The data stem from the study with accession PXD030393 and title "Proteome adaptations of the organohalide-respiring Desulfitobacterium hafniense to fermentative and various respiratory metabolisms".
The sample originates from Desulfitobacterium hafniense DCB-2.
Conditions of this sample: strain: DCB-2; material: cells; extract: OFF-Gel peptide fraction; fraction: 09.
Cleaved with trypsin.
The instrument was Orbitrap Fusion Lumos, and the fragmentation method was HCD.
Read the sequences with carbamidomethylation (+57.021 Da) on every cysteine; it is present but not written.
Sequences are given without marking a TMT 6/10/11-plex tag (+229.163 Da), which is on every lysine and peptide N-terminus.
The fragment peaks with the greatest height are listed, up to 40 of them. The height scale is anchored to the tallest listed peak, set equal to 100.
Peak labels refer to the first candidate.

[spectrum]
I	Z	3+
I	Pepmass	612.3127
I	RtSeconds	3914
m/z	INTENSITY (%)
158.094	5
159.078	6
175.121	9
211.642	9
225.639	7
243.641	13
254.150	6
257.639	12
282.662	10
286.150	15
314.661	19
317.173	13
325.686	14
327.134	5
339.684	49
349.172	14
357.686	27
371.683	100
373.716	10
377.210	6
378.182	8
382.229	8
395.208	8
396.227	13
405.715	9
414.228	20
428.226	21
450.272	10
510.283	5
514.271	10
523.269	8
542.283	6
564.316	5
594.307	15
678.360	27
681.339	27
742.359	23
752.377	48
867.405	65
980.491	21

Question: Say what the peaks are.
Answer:
m/z 371.683: b(5)^2+
m/z 867.405: y(8)
m/z 752.377: y(7)
m/z 681.339: y(6)
m/z 678.360: b(5)-CH4SO
m/z 742.359: b(5)
m/z 980.491: y(9)
m/z 428.226: b(6)^2+
m/z 314.661: b(4)^2+
m/z 286.150: b(3)^2+
m/z 594.307: y(5)
m/z 257.639: b(2)^2+
m/z 514.271: b(2)
m/z 450.272: b(2)-CH4SO
m/z 175.121: y(1)
m/z 378.182: y(3)-NH3
m/z 395.208: y(3)
m/z 523.269: y(4)
m/z 377.210: b(1)
m/z 542.283: b(8)^2+
m/z 159.078: int(AS)
m/z 158.094: y(1)-NH3
m/z 564.316: b(4)-CH4SO

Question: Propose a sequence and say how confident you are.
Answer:
- M[Oxidation]HGGNLLDASAQYGR, probability 99%